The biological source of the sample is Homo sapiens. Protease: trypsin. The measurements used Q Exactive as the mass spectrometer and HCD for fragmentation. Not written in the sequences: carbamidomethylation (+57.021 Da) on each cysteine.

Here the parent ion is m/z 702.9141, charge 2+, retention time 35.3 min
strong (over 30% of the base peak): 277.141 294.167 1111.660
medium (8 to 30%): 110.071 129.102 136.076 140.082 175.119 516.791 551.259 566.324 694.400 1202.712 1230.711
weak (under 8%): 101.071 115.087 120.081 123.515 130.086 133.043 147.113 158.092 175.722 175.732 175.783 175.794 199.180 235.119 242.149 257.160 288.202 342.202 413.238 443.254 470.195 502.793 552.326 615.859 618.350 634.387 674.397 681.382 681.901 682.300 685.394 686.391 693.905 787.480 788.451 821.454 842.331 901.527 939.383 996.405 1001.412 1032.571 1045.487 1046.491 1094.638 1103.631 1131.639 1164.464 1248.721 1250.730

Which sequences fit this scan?
HRPLNLGPFVVR
Confidence: confident

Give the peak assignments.
175.119 is y(1), 674.397 is y(6), 787.480 is y(7), 901.527 is y(8), 1111.660 is y(10), 634.387 is y(11)++, 294.167 is b(2), 618.350 is b(5), 788.451 is b(7), 443.254 is b(8)++, 1032.571 is b(9), 516.791 is b(9)++, 1131.639 is b(10), 566.324 is b(10)++, 1230.711 is b(11), 615.859 is b(11)++, 158.092 is y(1)-NH3, 257.160 is y(2)-NH3, 1094.638 is y(10)-NH3, 1250.730 is y(11)-NH3, 277.141 is b(2)-NH3, 1202.712 is a(11), 693.905 is precursor-H2O++, 694.400 is precursor-NH3++, 110.071 is immonium H, 120.081 is immonium F

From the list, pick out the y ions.
y1, y6, y7, y8, y10 and y11.

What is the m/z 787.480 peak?
Peak m/z 787.480 -> y(7): the last 7 residues (LGPFVVR), charge 1+.

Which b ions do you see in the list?
b2, b5, b7, b8, b9, b10 and b11.